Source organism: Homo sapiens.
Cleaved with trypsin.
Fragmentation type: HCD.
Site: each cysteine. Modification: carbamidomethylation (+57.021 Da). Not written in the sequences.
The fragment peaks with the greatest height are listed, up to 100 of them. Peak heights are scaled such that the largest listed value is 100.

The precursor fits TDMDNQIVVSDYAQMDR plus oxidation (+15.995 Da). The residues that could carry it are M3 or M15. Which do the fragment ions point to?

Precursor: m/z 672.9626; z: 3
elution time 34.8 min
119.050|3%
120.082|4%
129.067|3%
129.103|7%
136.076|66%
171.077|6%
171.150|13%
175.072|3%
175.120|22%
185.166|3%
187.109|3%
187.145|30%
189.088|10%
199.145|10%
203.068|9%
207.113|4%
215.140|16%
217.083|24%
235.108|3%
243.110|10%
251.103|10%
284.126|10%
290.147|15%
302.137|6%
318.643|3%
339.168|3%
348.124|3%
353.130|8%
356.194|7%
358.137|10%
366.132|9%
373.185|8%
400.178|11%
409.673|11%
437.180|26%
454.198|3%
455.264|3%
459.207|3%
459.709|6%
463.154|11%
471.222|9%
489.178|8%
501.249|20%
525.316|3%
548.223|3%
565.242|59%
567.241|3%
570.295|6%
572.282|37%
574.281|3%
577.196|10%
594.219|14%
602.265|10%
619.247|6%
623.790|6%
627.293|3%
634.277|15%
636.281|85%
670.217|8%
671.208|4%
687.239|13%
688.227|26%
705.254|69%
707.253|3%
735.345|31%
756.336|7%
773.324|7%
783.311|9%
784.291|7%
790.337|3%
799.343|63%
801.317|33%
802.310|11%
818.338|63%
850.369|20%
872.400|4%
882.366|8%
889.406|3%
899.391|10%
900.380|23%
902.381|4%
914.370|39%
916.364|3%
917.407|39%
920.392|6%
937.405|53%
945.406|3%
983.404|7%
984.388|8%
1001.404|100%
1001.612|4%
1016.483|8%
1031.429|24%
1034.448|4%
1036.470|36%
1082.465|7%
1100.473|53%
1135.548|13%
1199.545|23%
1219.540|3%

The peptide is TDMDNQIVVSDYAQM(ox)DR; the site is M15. Judged by y5 at 636.281, b6 at 705.254 and y8 at 1001.404, the fit is to M15 and not to M3.

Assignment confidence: 0.99
Ion assignments: [(136.076, "imm(Y)"), (171.150, "int VV-CO"), (175.072, "int SD-CO"), (175.120, "y1"), (187.109, "int VS"), (189.088, "a2"), (199.145, "int VV"), (203.068, "int SD"), (207.113, "int YA-CO"), (217.083, "b2"), (235.108, "int YA"), (243.110, "int NQ"), (284.126, "int VSD-H2O"), (290.147, "y2"), (302.137, "int VSD"), (318.643, "y5(2+)"), (348.124, "b3"), (356.194, "int NQI"), (358.137, "int DNQ"), (366.132, "int SDY"), (373.185, "y3-CH4SO"), (400.178, "y6(2+)"), (437.180, "y3"), (455.264, "int NQIV"), (463.154, "b4"), (471.222, "int DNQI"), (489.178, "int MDNQ"), (565.242, "y4"), (572.282, "y5-CH4SO"), (577.196, "b5"), (619.247, "y5-NH3"), (636.281, "y5"), (687.239, "b6-H2O"), (688.227, "b6-NH3"), (705.254, "b6"), (735.345, "y6-CH4SO"), (799.343, "y6"), (801.317, "b7-NH3"), (818.338, "b7"), (850.369, "y7-CH4SO"), (889.406, "a8"), (899.391, "b8-H2O"), (900.380, "b8-NH3"), (914.370, "y7"), (917.407, "b8"), (937.405, "y8-CH4SO"), (1001.404, "y8"), (1016.483, "b9"), (1036.470, "y9-CH4SO"), (1082.465, "y9-H2O"), (1100.473, "y9"), (1135.548, "y10-CH4SO"), (1199.545, "y10")]